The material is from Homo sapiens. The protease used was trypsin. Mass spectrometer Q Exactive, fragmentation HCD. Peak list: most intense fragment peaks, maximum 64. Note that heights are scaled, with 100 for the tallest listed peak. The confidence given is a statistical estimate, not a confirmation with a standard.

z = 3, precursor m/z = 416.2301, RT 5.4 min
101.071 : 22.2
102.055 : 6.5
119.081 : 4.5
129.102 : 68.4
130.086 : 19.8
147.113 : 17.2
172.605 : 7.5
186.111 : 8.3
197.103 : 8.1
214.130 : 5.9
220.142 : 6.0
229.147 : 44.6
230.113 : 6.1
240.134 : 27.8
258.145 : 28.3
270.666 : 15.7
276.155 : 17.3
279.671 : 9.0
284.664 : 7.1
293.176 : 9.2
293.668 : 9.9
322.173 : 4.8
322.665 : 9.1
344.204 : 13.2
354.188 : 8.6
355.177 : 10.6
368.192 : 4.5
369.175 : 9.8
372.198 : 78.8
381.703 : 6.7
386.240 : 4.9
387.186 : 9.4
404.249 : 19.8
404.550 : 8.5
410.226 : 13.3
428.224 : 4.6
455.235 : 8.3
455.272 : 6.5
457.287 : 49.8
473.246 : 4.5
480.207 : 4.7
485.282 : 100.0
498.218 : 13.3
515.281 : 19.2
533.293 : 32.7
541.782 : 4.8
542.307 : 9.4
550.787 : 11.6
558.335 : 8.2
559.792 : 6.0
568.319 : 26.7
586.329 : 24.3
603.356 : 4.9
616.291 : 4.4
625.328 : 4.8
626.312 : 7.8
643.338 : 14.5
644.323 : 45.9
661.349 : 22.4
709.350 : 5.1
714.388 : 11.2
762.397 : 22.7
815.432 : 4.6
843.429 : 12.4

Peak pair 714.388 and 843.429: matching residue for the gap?
Peak-to-peak difference 129.041; matches glutamate (E), residue mass 129.043.

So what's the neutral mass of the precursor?
Multiplying (m/z − 1.00728) by 3 gives a neutral mass of 1245.668 Da.

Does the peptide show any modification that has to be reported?
None to report.

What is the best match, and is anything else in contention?
GRASLTQEKEK - 0.99

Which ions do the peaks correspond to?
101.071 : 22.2 Q immonium
102.055 : 6.5 E immonium
119.081 : 4.5 ?
129.102 : 68.4 y1-H2O
130.086 : 19.8 y1-NH3
147.113 : 17.2 y1
172.605 : 7.5 ?
186.111 : 8.3 ?
197.103 : 8.1 b2-NH3
214.130 : 5.9 b2
220.142 : 6.0 ?
229.147 : 44.6 ?
230.113 : 6.1 int TQ
240.134 : 27.8 ?
258.145 : 28.3 y2-H2O
270.666 : 15.7 ?
276.155 : 17.3 y2
279.671 : 9.0 ?
284.664 : 7.1 b6-H2O^2
293.176 : 9.2 ?
293.668 : 9.9 b6^2
322.173 : 4.8 y5-H2O^2
322.665 : 9.1 y5-NH3^2
344.204 : 13.2 a4
354.188 : 8.6 b4-H2O
355.177 : 10.6 ?
368.192 : 4.5 ?
369.175 : 9.8 int EKE-H2O
372.198 : 78.8 b4
381.703 : 6.7 y6^2
386.240 : 4.9 y3-H2O
387.186 : 9.4 int EKE
404.249 : 19.8 y3
404.550 : 8.5 ?
410.226 : 13.3 p-H2O^3
428.224 : 4.6 ?
455.235 : 8.3 ?
455.272 : 6.5 ?
457.287 : 49.8 a5
473.246 : 4.5 y8-NH3^2
480.207 : 4.7 ?
485.282 : 100.0 b5
498.218 : 13.3 ?
515.281 : 19.2 y4-H2O
533.293 : 32.7 y4
541.782 : 4.8 b10-H2O^2
542.307 : 9.4 ?
550.787 : 11.6 b10^2
558.335 : 8.2 a6
559.792 : 6.0 ?
568.319 : 26.7 b6-H2O
586.329 : 24.3 b6
603.356 : 4.9 ?
616.291 : 4.4 ?
625.328 : 4.8 ?
626.312 : 7.8 ?
643.338 : 14.5 y5-H2O
644.323 : 45.9 y5-NH3
661.349 : 22.4 y5
709.350 : 5.1 ?
714.388 : 11.2 b7
762.397 : 22.7 y6
815.432 : 4.6 a8
843.429 : 12.4 b8

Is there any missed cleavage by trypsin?
Total missed: 2 (after R2 and K9).

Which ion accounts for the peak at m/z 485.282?
m/z 485.282 corresponds to b5, i.e. the first 5 residues (GRASL), charge 1+.